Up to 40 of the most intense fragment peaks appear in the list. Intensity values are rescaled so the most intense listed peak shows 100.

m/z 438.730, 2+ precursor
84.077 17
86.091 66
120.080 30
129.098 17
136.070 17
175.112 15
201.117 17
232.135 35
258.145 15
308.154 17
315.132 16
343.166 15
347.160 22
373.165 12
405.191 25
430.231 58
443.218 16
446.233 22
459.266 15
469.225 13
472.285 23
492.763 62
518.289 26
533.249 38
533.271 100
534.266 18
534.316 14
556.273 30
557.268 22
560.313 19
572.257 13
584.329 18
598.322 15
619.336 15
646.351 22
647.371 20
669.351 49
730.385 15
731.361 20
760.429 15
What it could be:
1. KETLEEK | moderate
Measured neutral mass: 875.445 Da
Ion assignments: 405.191 [y3] | 518.289 [y4] | 619.336 [y5] | 258.145 [b2] | 472.285 [b4] | 731.361 [y6-NH3] | 430.231 [precursor-NH3(2+)]

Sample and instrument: Sample source (organism): Homo sapiens. Tryptic digest of 4 µg cell lysate injected directly onto a 2 m, 100 µm i.d. monolithic silica C18 capillary column; 8 h gradient at 500 nL/min; TripleTOF 5600; triplicate measurements. Sample details: strain: induced pluripotent stem cell line 606A1, passage 46; material: cell lysate. Protease for the digest: trypsin. Acquired on TripleTOF 5600.